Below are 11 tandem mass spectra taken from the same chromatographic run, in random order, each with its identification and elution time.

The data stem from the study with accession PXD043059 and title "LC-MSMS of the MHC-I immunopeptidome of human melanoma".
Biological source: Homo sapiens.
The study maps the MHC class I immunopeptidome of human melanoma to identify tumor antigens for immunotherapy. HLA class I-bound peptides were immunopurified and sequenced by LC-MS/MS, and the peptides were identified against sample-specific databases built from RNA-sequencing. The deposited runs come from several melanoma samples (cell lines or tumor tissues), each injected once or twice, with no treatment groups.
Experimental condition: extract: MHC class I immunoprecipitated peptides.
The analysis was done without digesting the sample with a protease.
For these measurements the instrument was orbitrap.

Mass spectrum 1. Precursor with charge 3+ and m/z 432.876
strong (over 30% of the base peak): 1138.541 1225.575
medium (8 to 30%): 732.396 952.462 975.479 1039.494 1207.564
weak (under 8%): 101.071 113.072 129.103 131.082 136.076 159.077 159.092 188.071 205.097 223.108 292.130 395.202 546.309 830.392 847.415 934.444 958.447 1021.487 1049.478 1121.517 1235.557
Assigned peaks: 101.071 is imm(Q), 131.082 is a2, 136.076 is imm(Y), 159.077 is b2, 159.092 is imm(W), 205.097 is y1, 292.130 is y2, 732.396 is y5, 830.392 is y6-NH3, 847.415 is y6, 958.447 is y7-NH3, 975.479 is y7, 1121.517 is y8-NH3, 1138.541 is y8, 1207.564 is y9-H2O, 1225.575 is y9
Possible sequences: {"ASYQDRRQSW": "99%"}
Retention time: 31.4 min

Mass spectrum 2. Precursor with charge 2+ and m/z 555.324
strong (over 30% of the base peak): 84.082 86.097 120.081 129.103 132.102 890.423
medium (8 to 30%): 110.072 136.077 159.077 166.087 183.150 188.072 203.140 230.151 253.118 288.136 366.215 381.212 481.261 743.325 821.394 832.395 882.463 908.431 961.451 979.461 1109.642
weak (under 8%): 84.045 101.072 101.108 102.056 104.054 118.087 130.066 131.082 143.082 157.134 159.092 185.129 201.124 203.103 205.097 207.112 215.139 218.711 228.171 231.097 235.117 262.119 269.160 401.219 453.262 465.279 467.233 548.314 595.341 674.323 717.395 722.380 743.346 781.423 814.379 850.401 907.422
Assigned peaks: 84.082 is imm(K-NH3), 86.097 is imm(L/I), 101.108 is a1, 120.081 is imm(F), 159.092 is imm(W), 166.087 is y1, 228.171 is b2, 253.118 is y2, 381.212 is y3, 401.219 is int TWI, 595.341 is y5, 781.423 is y6, 882.463 is y7
Possible sequences: {"KVTWITKSF": "99%"}
Retention time: 59.9 min

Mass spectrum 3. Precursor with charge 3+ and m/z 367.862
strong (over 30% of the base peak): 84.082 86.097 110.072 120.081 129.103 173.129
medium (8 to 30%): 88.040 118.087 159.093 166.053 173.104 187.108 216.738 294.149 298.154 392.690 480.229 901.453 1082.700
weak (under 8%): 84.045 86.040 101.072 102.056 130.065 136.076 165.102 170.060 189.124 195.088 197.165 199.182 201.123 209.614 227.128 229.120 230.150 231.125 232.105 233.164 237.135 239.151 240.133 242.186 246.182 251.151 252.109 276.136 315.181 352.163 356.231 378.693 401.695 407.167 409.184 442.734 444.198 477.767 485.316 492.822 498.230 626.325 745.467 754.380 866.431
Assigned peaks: 84.045 is imm(E-H2O), 84.082 is imm(K-NH3), 86.097 is imm(L/I), 101.072 is imm(Q), 102.056 is imm(E), 110.072 is imm(H), 118.087 is y1, 120.081 is imm(F), 173.129 is a2, 201.123 is b2, 229.120 is y2-H2O, 252.109 is int HN, 276.136 is int FQ, 498.230 is y4, 626.325 is y5, 754.380 is y6, 901.453 is y7
Possible sequences: {"SLFQKHNEV": "99%"}
Retention time: 37.2 min

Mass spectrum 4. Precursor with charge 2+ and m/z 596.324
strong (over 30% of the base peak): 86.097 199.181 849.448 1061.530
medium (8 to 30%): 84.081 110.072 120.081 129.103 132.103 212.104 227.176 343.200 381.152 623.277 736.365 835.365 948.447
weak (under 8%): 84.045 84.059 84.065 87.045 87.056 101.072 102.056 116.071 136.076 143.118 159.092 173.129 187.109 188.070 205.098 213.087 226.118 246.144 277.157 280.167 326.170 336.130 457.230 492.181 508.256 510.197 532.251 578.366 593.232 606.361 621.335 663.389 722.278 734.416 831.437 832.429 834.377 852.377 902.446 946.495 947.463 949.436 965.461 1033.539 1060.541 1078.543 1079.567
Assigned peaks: 84.045 is imm(E-H2O), 86.097 is imm(L/I), 87.056 is imm(N), 102.056 is imm(E), 110.072 is imm(H), 132.103 is y1, 199.181 is a2, 212.104 is int PN, 213.087 is int DP, 227.176 is b2, 246.144 is y2, 326.170 is y3-NH3, 343.200 is y3, 381.152 is int HGAD, 578.366 is a5, 606.361 is b5, 663.389 is b6, 734.416 is b7, 831.437 is b8-H2O, 834.377 is y8-H2O, 835.365 is y8-NH3, 849.448 is b8, 852.377 is y8, 946.495 is b9, 947.463 is y9-H2O, 948.447 is y9-NH3, 965.461 is y9, 1060.541 is b10, 1061.530 is y10-NH3, 1078.543 is y10
Possible sequences: {"ILLEHGADPNL": "99%"}
Retention time: 62.8 min

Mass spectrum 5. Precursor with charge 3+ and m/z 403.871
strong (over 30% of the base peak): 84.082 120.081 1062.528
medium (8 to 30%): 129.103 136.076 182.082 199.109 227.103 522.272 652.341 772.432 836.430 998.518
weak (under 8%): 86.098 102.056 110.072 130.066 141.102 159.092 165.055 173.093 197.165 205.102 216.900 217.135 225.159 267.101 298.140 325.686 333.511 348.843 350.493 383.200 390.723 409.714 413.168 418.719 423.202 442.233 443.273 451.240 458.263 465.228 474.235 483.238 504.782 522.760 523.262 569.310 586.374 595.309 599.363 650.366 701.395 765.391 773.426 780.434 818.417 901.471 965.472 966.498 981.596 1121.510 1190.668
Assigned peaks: 84.082 is imm(K-NH3), 102.056 is imm(E), 120.081 is imm(F), 199.109 is int PE-CO, 217.135 is a2, 227.103 is int PE, 267.101 is y2, 298.140 is int PEA, 325.686 is y5++, 383.200 is y6++, 409.714 is y7-H2O++, 413.168 is int PEAD, 418.719 is y7++, 423.202 is y3, 451.240 is y8-CH4SO++, 474.235 is y8-H2O++, 483.238 is y8++, 522.272 is y4, 522.760 is y9-H2O++, 650.366 is y5, 701.395 is y6-CH4SO, 765.391 is y6, 772.432 is y7-CH4SO, 818.417 is y7-H2O, 836.430 is y7, 901.471 is y8-CH4SO, 965.472 is y8, 1062.528 is y9
Possible sequences: {"FPEADKVRTM[+15.9949]": "99%"}
Retention time: 36.7 min

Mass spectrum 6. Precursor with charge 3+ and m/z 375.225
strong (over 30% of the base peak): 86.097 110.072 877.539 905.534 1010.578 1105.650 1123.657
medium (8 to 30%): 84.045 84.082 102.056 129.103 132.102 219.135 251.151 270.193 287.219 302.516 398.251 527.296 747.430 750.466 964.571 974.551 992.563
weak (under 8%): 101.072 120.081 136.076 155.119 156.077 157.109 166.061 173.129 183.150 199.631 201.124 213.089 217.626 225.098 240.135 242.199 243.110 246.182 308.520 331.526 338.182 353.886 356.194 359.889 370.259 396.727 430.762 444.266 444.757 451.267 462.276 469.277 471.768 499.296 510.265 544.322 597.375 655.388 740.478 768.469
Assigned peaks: 84.045 is imm(E-H2O), 84.082 is imm(K-NH3), 86.097 is imm(L/I), 101.072 is imm(Q), 102.056 is imm(E), 110.072 is imm(H), 132.102 is y1, 199.631 is b3++, 201.124 is y2-H2O, 219.135 is y2, 225.098 is int HS, 242.199 is a2, 251.151 is int LH, 270.193 is b2, 338.182 is y3-H2O, 356.194 is y3, 370.259 is a3, 398.251 is b3, 444.266 is b7-H2O++, 444.757 is b7-NH3++, 451.267 is y4-H2O, 469.277 is y4, 499.296 is a4, 510.265 is b4-NH3, 527.296 is b4, 597.375 is y5, 655.388 is b5, 740.478 is a6, 750.466 is b6-H2O, 768.469 is b6, 877.539 is a7, 905.534 is b7, 964.571 is a8, 974.551 is b8-H2O, 992.563 is b8, 1123.657 is p
Possible sequences: {"RLQEKLHSL": "99%"}
Retention time: 33.9 min

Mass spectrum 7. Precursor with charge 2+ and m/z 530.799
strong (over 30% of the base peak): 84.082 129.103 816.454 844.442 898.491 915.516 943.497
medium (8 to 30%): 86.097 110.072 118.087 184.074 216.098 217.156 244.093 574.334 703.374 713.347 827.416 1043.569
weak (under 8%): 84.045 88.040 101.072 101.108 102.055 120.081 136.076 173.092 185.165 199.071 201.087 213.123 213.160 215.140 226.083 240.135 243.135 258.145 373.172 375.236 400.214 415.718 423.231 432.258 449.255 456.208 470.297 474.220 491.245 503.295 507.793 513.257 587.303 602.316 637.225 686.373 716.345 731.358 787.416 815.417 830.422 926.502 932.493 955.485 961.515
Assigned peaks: 84.045 is imm(E-H2O), 84.082 is imm(K-NH3), 86.097 is imm(L/I), 88.040 is imm(D), 101.108 is a1, 102.055 is imm(E), 118.087 is y1, 217.156 is y2, 240.135 is b2-H2O, 258.145 is b2, 373.172 is b3, 456.208 is b4-H2O, 470.297 is int KELV, 474.220 is b4, 602.316 is b5, 713.347 is b6-H2O, 731.358 is b6, 827.416 is b7-NH3, 844.442 is b7, 932.493 is y8
Possible sequences: {"KEDTKELVV": "99%"}
Probable co-eluting peptide: NELEAQTRV [z=2] - 244.093 is b2, 375.236 is y3, 503.295 is y4, 574.334 is y5, 703.374 is y6, 816.454 is y7
Retention time: 39.6 min

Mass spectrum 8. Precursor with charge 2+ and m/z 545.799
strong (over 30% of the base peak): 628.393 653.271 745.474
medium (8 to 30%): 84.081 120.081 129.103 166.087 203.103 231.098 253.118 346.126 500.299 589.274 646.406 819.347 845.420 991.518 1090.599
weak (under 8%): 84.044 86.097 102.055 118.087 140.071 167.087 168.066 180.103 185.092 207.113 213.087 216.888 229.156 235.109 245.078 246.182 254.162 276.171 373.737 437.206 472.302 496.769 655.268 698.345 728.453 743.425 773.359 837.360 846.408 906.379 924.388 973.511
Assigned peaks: 84.044 is imm(E-H2O), 84.081 is imm(K-NH3), 102.055 is imm(E), 118.087 is y1, 120.081 is imm(F), 203.103 is a2, 213.087 is b2-H2O, 229.156 is y2-NH3, 231.098 is b2, 245.078 is int ED, 246.182 is y2, 254.162 is int PR, 276.171 is int FK, 346.126 is b3, 500.299 is int PRVF, 628.393 is int PRVFK, 698.345 is b6, 728.453 is y6-NH3, 745.474 is y6, 845.420 is b7, 973.511 is b8
Possible sequences: {"TEDPRVFKV": "99%"}
Probable co-eluting peptide: RM[+15.9949]FSDPSSF [z=2] - 166.087 is y1, 253.118 is y2, 437.206 is y4, 653.271 is b5, 837.360 is b7, 924.388 is b8
Retention time: 50.1 min

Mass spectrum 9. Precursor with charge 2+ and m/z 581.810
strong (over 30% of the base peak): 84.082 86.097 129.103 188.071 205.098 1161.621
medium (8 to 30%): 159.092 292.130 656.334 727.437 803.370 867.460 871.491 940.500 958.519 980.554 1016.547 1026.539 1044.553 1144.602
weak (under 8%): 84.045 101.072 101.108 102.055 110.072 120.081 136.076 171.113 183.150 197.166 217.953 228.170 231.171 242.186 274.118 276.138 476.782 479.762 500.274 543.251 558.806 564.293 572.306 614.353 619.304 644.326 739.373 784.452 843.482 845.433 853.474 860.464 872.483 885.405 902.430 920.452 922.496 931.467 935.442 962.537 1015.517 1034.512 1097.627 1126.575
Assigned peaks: 84.045 is imm(E-H2O), 84.082 is imm(K-NH3), 86.097 is imm(L/I), 101.108 is a1, 102.055 is imm(E), 159.092 is imm(W), 205.098 is y1, 228.170 is b2, 274.118 is y2-H2O, 292.130 is y2, 479.762 is b9++, 500.274 is int KEEI, 614.353 is b5, 727.437 is b6, 784.452 is b7, 853.474 is b8-H2O, 871.491 is b8, 935.442 is y8, 940.500 is b9-H2O, 958.519 is b9, 1034.512 is y9
Possible sequences: {"KVKEEIGSSW": "99%"}
Retention time: 42.7 min

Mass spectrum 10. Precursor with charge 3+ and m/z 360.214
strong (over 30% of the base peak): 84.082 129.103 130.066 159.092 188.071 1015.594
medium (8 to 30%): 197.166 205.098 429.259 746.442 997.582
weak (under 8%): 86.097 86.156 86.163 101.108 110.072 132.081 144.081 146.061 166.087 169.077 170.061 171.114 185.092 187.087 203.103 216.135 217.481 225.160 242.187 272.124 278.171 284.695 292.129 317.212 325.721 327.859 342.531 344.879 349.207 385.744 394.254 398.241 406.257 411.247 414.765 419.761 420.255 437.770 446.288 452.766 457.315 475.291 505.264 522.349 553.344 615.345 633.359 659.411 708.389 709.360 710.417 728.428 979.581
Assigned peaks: 84.082 is imm(K-NH3), 86.097 is imm(L/I), 101.108 is a1, 159.092 is imm(W), 187.087 is y1-H2O, 205.098 is y1, 225.160 is b2-NH3, 242.187 is b2, 284.695 is b5-NH3++, 292.129 is y2, 385.744 is b7-NH3++, 394.254 is b7++, 429.259 is b8-NH3++, 437.770 is b8++, 457.315 is b4, 709.360 is y6
Possible sequences: {"KLKSKTTSW": "99%"}
Retention time: 20.0 min

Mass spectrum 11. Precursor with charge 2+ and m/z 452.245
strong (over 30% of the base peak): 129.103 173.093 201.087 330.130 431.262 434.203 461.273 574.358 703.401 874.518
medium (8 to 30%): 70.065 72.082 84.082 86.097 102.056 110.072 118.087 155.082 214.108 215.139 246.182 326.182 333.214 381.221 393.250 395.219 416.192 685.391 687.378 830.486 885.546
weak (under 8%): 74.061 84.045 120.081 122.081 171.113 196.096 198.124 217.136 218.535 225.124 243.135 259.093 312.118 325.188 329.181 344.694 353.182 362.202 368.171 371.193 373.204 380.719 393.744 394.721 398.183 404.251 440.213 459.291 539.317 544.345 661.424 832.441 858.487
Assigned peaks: 72.082 is imm(V), 84.045 is imm(E-H2O), 84.082 is imm(K-NH3), 86.097 is imm(L/I), 102.056 is imm(E), 118.087 is y1, 171.113 is int LG, 173.093 is a2, 201.087 is b2, 215.139 is int EL-CO, 225.124 is int EL-H2O, 243.135 is int EL, 246.182 is y2, 259.093 is int EE, 312.118 is b3-H2O, 329.181 is int LGAS, 330.130 is b3, 333.214 is y3, 371.193 is int ELGA, 404.251 is y4, 461.273 is y5, 574.358 is y6, 685.391 is y7-H2O, 703.401 is y7, 832.441 is y8
Possible sequences: {"AEELGASKV": "99%"}
Retention time: 35.2 min